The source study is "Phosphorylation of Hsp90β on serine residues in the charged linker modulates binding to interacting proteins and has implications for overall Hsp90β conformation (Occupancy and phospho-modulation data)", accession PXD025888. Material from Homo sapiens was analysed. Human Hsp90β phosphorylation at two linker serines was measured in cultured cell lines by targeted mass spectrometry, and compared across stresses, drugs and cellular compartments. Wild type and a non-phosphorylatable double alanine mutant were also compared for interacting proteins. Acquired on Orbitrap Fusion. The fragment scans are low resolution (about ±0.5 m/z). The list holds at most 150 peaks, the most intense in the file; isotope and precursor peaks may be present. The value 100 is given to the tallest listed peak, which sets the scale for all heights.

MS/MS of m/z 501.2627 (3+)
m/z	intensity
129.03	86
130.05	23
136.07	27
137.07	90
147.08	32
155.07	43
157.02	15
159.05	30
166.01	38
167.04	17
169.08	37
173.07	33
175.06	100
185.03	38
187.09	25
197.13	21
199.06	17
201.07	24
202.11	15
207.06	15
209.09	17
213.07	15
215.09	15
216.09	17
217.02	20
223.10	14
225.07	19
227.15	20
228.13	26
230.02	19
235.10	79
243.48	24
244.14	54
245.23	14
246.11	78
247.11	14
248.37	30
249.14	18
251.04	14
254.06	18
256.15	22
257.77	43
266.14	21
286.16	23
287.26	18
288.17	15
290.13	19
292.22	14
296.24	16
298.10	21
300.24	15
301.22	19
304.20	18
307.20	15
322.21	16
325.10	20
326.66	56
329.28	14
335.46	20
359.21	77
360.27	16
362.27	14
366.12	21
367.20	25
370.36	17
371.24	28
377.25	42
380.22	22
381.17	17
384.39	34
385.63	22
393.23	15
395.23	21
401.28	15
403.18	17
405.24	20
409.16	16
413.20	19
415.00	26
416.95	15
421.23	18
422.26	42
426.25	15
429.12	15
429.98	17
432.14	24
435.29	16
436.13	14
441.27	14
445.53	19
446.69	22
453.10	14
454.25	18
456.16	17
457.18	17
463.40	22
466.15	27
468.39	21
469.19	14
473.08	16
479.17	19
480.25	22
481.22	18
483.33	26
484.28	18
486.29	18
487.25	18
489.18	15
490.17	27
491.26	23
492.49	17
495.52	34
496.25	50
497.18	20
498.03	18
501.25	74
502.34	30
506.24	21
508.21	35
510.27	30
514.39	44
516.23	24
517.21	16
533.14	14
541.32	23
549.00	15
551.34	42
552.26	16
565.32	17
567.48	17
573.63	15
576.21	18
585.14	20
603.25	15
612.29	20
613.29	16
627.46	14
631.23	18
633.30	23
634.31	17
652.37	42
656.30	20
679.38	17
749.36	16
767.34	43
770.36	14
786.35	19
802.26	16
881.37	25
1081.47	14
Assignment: PHSVSLNDTETR[+10.0083]K[+8.0142]
Confidence in the match: 0.99
Modified residues: a heavy SILAC label on R12 and a heavy SILAC label on K13
Matched intensity: 19%
Organism: Homo sapiens
Precursor neutral mass: 1500.766 Da
Order not fixed by the main ion series: P1-H2, T11-R12
What each peak is:
mz,ion
137.07,y1-H2O
235.10,b2
155.07,y1
767.34,y6
652.37,y5
422.26,y3
551.34,y4
508.21,b5
495.52,p-H2O³⁺
384.39,y6²⁺
490.17,b5-H2O
881.37,y7
405.24,y3-NH3
421.23,b4
304.20,y2-NH3 or b3-H2O
403.18,b4-H2O
552.26,y4 iso1
322.21,b3
207.06,a2
441.27,y7²⁺
1081.47,y9